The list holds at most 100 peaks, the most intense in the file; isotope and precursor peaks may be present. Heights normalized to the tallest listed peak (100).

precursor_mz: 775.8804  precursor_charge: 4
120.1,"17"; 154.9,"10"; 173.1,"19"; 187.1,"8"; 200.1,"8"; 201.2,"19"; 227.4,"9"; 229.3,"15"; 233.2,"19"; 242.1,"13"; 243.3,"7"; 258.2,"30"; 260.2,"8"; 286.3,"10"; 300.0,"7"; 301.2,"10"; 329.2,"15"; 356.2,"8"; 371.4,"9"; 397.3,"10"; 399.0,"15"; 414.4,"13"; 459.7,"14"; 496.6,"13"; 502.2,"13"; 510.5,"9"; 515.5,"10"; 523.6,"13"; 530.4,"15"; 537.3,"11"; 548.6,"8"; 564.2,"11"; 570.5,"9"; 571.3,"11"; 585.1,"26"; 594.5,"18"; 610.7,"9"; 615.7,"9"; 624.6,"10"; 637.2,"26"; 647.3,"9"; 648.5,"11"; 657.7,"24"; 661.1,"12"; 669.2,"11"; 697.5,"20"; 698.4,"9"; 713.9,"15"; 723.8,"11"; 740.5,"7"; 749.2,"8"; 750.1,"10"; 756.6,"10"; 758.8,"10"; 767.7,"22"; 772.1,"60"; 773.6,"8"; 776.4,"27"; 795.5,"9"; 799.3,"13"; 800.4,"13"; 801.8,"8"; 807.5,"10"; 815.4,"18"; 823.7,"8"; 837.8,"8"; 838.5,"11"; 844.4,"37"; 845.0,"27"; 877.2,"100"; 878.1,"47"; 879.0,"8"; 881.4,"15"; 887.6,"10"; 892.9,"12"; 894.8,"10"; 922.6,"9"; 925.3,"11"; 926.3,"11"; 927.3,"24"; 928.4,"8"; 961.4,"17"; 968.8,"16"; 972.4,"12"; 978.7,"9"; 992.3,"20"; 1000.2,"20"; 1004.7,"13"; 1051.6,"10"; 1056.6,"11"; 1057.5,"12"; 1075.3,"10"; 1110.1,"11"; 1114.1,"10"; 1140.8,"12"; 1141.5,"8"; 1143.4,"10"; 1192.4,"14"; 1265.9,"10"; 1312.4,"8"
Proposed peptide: AEGALEFTGLLFVPSM[Oxidation]KPFMPMEDDRR
Confidence: good
Other candidates: AEGALEFTGLLFVPSMKPFM[Oxidation]PMEDDRR (speculative)
Mods: oxidation on M16
Chemical formula: C138H214N34O41S3
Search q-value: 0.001
Species: Methylorubrum extorquens
Observed mass: 3099.492 Da
Peak assignments for the leading candidate: y14++ (877.2), y16++ (1000.2), y17++ (1056.6), y20++ (1192.4), y21++ (1265.9), y21+++ (844.4), b2 (201.2), b3 (258.2), b4 (329.2), b6 (571.3), b21++ (1140.8), a2 (173.1), Imm-F (120.1)

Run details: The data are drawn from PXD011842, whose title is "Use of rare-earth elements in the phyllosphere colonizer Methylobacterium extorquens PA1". The sample was prepared from Methylorubrum extorquens PA1. The sample: strain: PA1; material: bacterial cells. The proteins were cleaved with trypsin. The fragmentation method was HCD, and the measurements were made on Orbitrap Fusion. Fragment m/z values are accurate only to about 0.5.